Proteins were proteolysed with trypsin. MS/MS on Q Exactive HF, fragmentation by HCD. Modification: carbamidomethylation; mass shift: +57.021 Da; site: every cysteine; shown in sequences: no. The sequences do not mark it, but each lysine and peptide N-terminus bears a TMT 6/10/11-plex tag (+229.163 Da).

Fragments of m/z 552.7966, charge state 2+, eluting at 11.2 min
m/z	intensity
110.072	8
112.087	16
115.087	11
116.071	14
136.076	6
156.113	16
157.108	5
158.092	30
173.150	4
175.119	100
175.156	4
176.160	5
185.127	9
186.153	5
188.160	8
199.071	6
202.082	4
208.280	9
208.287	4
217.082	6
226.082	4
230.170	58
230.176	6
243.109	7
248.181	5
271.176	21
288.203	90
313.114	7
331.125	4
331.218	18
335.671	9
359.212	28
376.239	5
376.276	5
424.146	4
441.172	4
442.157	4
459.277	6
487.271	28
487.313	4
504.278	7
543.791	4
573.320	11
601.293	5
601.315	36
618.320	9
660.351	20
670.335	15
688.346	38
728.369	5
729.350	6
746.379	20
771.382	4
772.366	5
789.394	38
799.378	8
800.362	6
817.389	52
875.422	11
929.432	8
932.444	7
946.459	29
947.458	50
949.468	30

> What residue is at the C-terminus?
R (arginine).

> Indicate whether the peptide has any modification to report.
No, none.

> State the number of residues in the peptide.
7 residues in total.

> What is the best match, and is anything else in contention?
EQNSELR
Match confidence: 0.99

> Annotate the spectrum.
- 112.09: imm. R-NH3
- 157.11: y(1)-H2O
- 158.09: y(1)-NH3
- 175.12: y(1)
- 199.07: internal-SE-H2O
- 202.08: internal-NS
- 217.08: internal-SE
- 230.17: whole tag
- 243.11: internal-QN
- 271.18: y(2)-NH3
- 288.20: y(2)
- 313.11: internal-NSE-H2O
- 331.13: internal-NSE
- 331.22: a(1)
- 359.21: b(1)
- 459.28: a(2)
- 487.27: b(2)
- 504.28: y(4)
- 543.79: p-H2O²⁺
- 573.32: a(3)
- 601.29: y(5)-NH3
- 601.32: b(3)
- 618.32: y(5)
- 660.35: a(4)
- 670.34: b(4)-H2O
- 688.35: b(4)
- 728.37: y(6)-H2O
- 729.35: y(6)-NH3
- 746.38: y(6)
- 789.39: a(5)
- 799.38: b(5)-H2O
- 800.36: b(5)-NH3
- 817.39: b(5)